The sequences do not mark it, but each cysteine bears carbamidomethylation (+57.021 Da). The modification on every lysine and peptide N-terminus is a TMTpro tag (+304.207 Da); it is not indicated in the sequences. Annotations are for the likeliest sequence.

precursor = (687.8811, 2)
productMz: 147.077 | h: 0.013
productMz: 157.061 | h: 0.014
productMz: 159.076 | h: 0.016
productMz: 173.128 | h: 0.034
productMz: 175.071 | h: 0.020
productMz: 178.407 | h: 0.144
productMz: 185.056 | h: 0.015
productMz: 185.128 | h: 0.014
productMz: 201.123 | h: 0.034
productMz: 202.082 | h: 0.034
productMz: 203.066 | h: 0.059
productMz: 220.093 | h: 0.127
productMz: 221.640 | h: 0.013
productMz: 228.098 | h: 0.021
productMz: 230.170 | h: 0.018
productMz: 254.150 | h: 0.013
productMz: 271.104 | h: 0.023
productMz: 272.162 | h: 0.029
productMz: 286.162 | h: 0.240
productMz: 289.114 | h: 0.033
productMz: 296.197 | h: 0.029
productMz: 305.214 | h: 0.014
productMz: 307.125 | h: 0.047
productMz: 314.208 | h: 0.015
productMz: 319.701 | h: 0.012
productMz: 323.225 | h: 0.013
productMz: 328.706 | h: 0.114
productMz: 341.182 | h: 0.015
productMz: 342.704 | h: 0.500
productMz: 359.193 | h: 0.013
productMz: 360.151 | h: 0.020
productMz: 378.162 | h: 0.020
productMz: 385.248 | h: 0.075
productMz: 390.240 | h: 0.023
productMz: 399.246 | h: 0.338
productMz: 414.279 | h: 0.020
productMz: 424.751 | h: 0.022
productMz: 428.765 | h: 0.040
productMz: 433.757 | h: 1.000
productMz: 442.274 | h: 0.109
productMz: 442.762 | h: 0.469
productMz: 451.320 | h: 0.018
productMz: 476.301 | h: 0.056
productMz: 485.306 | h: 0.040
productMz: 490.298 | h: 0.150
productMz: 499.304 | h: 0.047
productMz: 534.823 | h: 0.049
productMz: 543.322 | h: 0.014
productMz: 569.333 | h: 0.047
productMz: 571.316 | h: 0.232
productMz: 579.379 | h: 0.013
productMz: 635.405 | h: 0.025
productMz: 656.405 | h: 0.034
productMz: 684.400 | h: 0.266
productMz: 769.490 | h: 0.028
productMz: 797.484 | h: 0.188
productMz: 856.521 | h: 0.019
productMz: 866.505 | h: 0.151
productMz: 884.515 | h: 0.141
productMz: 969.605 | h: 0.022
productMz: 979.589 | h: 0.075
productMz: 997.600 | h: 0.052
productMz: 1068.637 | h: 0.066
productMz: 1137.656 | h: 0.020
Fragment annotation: 220.093 = y2, 307.125 = y3, 378.162 = y4, 442.274 = b1, 571.316 = b2, 684.400 = b3, 797.484 = b4, 884.515 = b5, 442.762 = b5²⁺, 997.600 = b6, 499.304 = b6²⁺, 1068.637 = b7, 534.823 = b7²⁺, 202.082 = y2-H2O, 203.066 = y2-NH3, 289.114 = y3-H2O, 360.151 = y4-H2O, 866.505 = b5-H2O, 433.757 = b5-H2O²⁺, 979.589 = b6-H2O, 490.298 = b6-H2O²⁺, 1137.656 = b8-H2O, 569.333 = b8-H2O²⁺, 414.279 = a1, 543.322 = a2, 656.405 = a3, 769.490 = a4, 856.521 = a5, 969.605 = a6, 147.077 = SS-CO internal, 157.061 = SS-H2O internal, 159.076 = AS internal, 173.128 = LS-CO internal, 175.071 = SS internal, 185.128 = LA internal, 201.123 = LS internal, 254.150 = SLA-H2O internal, 272.162 = SLA internal, 296.197 = LLS-H2O internal, 314.208 = LLS internal, 359.193 = SLAS internal, 305.214 = cleaved tag
Best match: HELLSLASSN [0.99]
Mods: only the fixed ones | Mass error: +0.1 ppm | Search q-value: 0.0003 | Protein: Eukaryotic translation initiation factor 3 subunit H (EIF3H, O15372) | Residues: 228-237 | Observed mass: 1373.748 Da | Peptide ends: one end was not made by the enzyme

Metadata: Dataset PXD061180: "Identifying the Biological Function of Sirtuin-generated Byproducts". Organism(s): Homo sapiens. The sample: strain: HCT116; material: cell lysate; extract: soluble fraction after 48-58 °C heat gradient; multiplexed treatments: water control, O-acetyl-ADP-ribose, ADP-ribose, nicotinamide, NAD, AMP (1 mM each). enzyme=trypsin. Mass spectrometer Orbitrap Fusion Lumos, fragmentation HCD.